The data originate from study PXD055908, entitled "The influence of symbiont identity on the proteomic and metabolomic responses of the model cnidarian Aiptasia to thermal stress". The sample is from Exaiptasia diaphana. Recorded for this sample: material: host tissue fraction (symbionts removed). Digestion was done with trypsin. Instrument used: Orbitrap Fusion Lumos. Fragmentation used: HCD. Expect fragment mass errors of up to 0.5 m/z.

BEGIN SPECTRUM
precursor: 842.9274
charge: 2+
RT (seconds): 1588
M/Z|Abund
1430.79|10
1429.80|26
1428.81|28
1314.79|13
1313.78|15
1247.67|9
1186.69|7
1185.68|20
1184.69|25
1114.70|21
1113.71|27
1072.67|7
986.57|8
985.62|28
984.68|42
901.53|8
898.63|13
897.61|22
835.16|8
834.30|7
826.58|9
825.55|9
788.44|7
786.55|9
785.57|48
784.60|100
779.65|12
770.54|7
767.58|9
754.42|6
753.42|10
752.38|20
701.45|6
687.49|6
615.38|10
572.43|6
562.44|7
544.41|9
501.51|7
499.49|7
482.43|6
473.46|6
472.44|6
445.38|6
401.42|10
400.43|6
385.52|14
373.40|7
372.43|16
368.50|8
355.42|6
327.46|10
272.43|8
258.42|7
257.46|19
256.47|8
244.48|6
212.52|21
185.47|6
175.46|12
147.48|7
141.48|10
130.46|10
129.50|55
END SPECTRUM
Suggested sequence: [+57.0215]-AKDEAESLPSTNPIR
Est. probability: 85%
PTMs: carbamidomethylation on the N-terminus; Chemical formula: C70H117N21O27; Calculated mass: 1683.8428 Da; Share of listed intensity explained: 71%; Bonds covered: 12 of 14; Protein: 14-3-3 domain-containing protein (A0A913Y920); Protein's organism: Exaiptasia diaphana
Marked peaks: y_7 at 784.60, b_1 at 129.50, y_7 M+1 at 785.57, y_9 at 984.68, y_9 M+1 at 985.62, y_13 at 1428.81, y_10 at 1113.71, y_13 M+1 at 1429.80, y_11 at 1184.69, y_8 at 897.61, y_10 M+1 at 1114.70, y_11 M+1 at 1185.68, b_2 at 257.46, b_3 at 372.43, y_12 at 1313.78, y_3 at 385.52, y_12 M+1 at 1314.79, y_8 M+1 at 898.63, y_1 at 175.46, a_5 at 544.41, y_7-NH3 at 767.58, y_3-NH3 at 368.50, b_8 at 901.53, y_4 at 499.49, precursor-H2O++ at 834.30, b_7-H2O at 770.54, b_7 at 788.44, b_4 at 501.51, b_5 at 572.43, y_6 at 687.49, b_6 at 701.45, a_4 at 473.46, b_3-NH3 at 355.42, y_4-NH3 at 482.43